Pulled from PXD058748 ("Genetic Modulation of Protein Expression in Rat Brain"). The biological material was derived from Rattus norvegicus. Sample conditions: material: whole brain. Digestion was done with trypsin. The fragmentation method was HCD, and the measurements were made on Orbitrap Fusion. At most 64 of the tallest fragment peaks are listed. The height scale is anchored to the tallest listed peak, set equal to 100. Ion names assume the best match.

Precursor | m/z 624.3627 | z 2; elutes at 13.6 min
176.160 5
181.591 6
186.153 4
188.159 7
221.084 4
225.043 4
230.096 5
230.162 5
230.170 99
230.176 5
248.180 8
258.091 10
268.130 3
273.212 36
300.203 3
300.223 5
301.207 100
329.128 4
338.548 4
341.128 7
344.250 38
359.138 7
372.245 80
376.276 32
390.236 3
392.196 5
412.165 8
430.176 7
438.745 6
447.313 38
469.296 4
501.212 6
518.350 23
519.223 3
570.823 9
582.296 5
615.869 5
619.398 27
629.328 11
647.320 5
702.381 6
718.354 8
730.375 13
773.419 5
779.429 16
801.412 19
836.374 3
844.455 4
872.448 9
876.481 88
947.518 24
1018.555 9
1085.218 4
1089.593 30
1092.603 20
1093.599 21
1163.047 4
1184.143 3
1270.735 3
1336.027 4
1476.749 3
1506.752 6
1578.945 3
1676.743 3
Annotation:
376.276	y1 +K[TMT6plex]
447.313	y2 +A
518.350	y3 +A
619.398	y4 +T
779.429	y5 +C[Carbamidomethyl]
876.481	y6 +P
438.745	y6(2+)
947.518	y7 +A
301.207	b1 +[TMT6plex]-A
372.245	b2 +A
469.296	b3 +P
629.328	b4 +C[Carbamidomethyl]
730.375	b5 +T
801.412	b6 +A
872.448	b7 +A
273.212	a1
344.250	a2
702.381	a5
773.419	a6
844.455	a7
230.096	int. PC[Carbamidomethyl]-CO
258.091	int. PC[Carbamidomethyl]
329.128	int. APC[Carbamidomethyl]
341.128	int. PC[Carbamidomethyl]T-H2O
359.138	int. PC[Carbamidomethyl]T
430.176	int. APC[Carbamidomethyl]T
501.212	int. PC[Carbamidomethyl]TAA
230.170	whole tag
Peptide: [TMT6plex]-AAPC[Carbamidomethyl]TAAK[TMT6plex], 99%
Mods: a TMT 6/10/11-plex tag on the N-terminus, carbamidomethylation on C4 and a TMT 6/10/11-plex tag on K8
Elemental formula: C48[13C]8H96N12[15N]2O15S
Share of listed intensity explained: 76%
Bond coverage: 7 of 7
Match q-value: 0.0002
Residues the ladder does not order: none